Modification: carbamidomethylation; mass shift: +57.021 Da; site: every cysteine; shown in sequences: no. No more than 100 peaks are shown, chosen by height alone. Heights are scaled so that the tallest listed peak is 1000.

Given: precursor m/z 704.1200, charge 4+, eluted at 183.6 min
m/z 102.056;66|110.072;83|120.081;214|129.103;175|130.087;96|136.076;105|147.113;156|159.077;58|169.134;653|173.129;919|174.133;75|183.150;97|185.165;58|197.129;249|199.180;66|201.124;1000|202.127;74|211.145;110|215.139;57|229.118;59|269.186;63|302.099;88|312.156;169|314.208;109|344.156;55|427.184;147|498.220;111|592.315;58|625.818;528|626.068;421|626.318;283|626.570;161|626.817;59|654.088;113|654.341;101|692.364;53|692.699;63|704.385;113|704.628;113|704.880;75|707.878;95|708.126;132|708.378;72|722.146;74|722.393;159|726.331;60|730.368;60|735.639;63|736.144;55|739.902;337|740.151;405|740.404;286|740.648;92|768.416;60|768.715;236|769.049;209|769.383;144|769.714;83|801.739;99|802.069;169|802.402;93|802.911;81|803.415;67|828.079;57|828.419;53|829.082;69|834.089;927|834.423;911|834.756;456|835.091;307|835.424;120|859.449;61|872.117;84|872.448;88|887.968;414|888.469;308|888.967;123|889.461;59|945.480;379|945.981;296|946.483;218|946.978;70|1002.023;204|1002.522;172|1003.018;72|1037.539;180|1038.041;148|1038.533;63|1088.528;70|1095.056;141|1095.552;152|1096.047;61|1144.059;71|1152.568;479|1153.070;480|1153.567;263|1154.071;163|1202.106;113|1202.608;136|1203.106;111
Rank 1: SLLPVDDAIN(deam)GLSEEQRQLRQTMAK
ID confidence: very high
Monoisotopic mass: 2812.4389 Da | Cleavages seen: 11 of 24 | From protein: Isovaleryl-CoA dehydrogenase, mitochondrial (IVD, P26440) | Protein positions: 34-58 | Species: Homo sapiens | Order not fixed by the main ion series: S1-L2, L12-A24
Explained peaks: 102.056: immonium E, 129.103: y1-H2O, 130.087: y1-NH3, 147.113: y1, 169.134: int. PV-CO, 173.129: a2, 174.133: a2 M+1, 183.150: int. LP-CO, 197.129: int. PV, 201.124: b2, 202.127: b2 M+1, 211.145: int. LP, 229.118: int. IN(deam), 302.099: int. DDA, 312.156: int. PVD, 314.208: b3, 427.184: int. PVDD, 498.220: int. PVDDA, 592.315: y15+++, 625.818: y22++++, 626.068: y22++++ M+1, 626.318: y22++++ M+2, 626.570: y22++++ M+3, 654.088: y23++++, 654.341: y23++++ M+1, 730.368: y19+++, 768.715: y20+++, 769.049: y20+++ M+1, 769.383: y20+++ M+2, 769.714: y20+++ M+3, 801.739: y21+++, 802.069: y21+++ M+1, 802.402: y21+++ M+2, 834.089: y22+++, 834.423: y22+++ M+1, 834.756: y22+++ M+2, 835.091: y22+++ M+3, 859.449: y14++, 887.968: y15++, 888.469: y15++ M+1, 888.967: y15++ M+2, 889.461: y15++ M+3, 945.480: y16++, 945.981: y16++ M+1, 946.483: y16++ M+2, 946.978: y16++ M+3, 1002.023: y17++, 1002.522: y17++ M+1, 1003.018: y17++ M+2, 1037.539: y18++, 1038.041: y18++ M+1, 1095.056: y19++, 1095.552: y19++ M+1, 1096.047: y19++ M+2, 1144.059: y20-NH3++, 1152.568: y20++, 1153.070: y20++ M+1, 1153.567: y20++ M+2, 1154.071: y20++ M+3, 1202.106: y21++, 1202.608: y21++ M+1, 1203.106: y21++ M+2

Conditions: organism=Homo sapiens. Conditions of this sample: method: Q Exactive, LC-MS/MS. Fragmentation = HCD.